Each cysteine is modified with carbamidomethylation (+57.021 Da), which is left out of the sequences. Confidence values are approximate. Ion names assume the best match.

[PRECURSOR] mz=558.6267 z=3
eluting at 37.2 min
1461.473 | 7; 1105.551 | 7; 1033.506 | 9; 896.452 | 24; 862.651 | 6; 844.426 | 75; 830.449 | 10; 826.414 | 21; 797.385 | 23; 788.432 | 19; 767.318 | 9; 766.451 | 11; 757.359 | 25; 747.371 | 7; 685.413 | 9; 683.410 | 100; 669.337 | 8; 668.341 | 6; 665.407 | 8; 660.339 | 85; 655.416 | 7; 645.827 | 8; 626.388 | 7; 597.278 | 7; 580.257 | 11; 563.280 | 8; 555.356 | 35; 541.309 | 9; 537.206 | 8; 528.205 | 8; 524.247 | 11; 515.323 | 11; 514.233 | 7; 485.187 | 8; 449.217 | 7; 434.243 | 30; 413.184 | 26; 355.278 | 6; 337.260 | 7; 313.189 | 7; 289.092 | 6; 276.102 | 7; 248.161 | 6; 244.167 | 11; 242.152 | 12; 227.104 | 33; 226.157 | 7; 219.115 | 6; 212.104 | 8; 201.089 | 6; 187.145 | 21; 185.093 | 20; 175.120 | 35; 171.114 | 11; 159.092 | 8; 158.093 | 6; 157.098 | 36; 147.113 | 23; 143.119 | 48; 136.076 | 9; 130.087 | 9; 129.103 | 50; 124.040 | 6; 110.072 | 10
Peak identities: 129.10 (y1-H2O); 130.09 (y1-NH3); 147.11 (y1); 157.10 (internal-PS-CO); 159.09 (Imm-W); 185.09 (internal-PS); 201.09 (internal-AE); 227.10 (internal-PE); 248.16 (y2); 276.10 (internal-AGM(ox)); 337.26 (b3-H2O); 355.28 (b3); 413.18 (internal-PEW); 434.24 (y3); 514.23 (internal-PEWT); 555.36 (b5); 563.28 (y4); 626.39 (b6); 655.42 (a7); 660.34 (y5); 665.41 (b7-H2O); 683.41 (b7); 747.37 (y6); 766.45 (b8-CH4SO); 826.41 (y7-H2O); 830.45 (b8); 844.43 (y7)
Rank 1: KLLAEAGM(ox)PSPEWTK
Confidence: 99%
Runners-up: none close
Modifications: oxidation on M8
Formula: C75H120N18O23S
Calculated monoisotopic mass: 1672.8494 Da
Matched intensity: 59%
Cleavages seen: 11 of 14
Protein's organism: Homo sapiens
Measured neutral mass: 1672.858 Da

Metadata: Sample organism: Homo sapiens. Fragmentation by HCD.